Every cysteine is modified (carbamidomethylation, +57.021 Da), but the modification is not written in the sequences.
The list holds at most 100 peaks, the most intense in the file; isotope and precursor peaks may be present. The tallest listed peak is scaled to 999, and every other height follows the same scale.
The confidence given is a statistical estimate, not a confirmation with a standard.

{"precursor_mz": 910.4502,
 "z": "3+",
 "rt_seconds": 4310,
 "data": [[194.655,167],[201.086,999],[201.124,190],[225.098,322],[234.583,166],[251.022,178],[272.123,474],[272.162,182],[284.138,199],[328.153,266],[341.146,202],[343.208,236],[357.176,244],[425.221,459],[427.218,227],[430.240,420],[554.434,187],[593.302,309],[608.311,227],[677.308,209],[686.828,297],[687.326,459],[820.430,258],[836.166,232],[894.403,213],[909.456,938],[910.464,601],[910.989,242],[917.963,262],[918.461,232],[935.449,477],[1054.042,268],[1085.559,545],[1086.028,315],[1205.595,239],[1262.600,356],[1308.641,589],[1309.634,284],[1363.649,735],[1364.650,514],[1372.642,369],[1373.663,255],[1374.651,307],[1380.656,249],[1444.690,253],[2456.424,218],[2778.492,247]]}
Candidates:
1. SHSVTVDATQNLITGGNVDLNYSPAR 90%
Mods: none; Molecular formula: C115H185N35O42; Calculated mass: 2728.3416 Da; Backbone bonds with an ion: 9 of 25; Protein match: Putative Outer membrane efflux protein (NITMOv2_3577, A0A0K2GGL0); Protein positions: 121-146; Observed mass: 2728.329 Da
Ion assignments:
ion	m/z
y3	343.208
y4	430.240
y5	593.302
y7	820.430
y8	935.449
y11	1205.595
y12	1262.600
y13	1363.649
b2	225.098
a3	284.138
y13 M+1	1364.650

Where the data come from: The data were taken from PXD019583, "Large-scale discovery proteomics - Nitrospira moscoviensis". The sample material stems from Nitrospira moscoviensis. Experimental condition: run type: fraction series; strain: M-1; genome: NZ_CP011801.1; material: cells; medium: NOB mineral salts medium with nitrite; setting: membrane bioreactor, steady state; extract: soluble protein fraction, high pH reversed-phase fractionated; fraction: high pH fraction 6. Enzyme: trypsin. Run on Q Exactive.